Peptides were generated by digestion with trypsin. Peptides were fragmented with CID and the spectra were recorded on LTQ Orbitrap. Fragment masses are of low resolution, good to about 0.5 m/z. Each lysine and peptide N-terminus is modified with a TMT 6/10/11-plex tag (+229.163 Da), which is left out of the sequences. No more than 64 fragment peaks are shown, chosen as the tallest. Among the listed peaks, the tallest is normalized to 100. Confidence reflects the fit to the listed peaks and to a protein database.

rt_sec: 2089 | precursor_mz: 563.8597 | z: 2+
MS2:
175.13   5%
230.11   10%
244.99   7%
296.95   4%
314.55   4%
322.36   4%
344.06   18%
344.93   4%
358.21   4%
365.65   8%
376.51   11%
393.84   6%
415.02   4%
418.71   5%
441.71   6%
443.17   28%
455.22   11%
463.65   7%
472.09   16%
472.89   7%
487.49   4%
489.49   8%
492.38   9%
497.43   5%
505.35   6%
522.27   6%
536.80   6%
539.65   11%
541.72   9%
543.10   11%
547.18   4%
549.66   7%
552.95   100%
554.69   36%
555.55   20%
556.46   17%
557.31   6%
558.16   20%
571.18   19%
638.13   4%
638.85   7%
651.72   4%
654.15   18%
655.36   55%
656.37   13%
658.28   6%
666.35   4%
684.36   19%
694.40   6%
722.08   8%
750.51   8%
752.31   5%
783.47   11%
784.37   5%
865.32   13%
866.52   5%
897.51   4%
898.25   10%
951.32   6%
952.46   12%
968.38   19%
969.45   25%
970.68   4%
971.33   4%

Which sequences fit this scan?
NVLVPLSR 99%

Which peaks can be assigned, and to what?
y1 at 175.13, y4 at 472.09, y5 at 571.18, y6 at 684.36, y7 at 783.47, b1 at 344.06, b2 at 443.17, b4 at 655.36, b5 at 752.31, b6 at 865.32, b7 at 952.46, y2-NH3 at 244.99, y4-NH3 at 455.22, y6-H2O at 666.35, a2 at 415.02, precursor-H2O++ at 554.69, b4 isotope at 656.37, y7 isotope at 784.37, b6 isotope at 866.52

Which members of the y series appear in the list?
y1, y4, y5, y6 and y7.

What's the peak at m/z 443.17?
m/z 443.17 is due to b2, that is, the first 2 residues (NV), charge 1+.

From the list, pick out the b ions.
b1, b2, b4, b5, b6 and b7.

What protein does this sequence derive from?
Zinc finger protein 800 (ZNF800, Q2TB10), residues 280 to 287.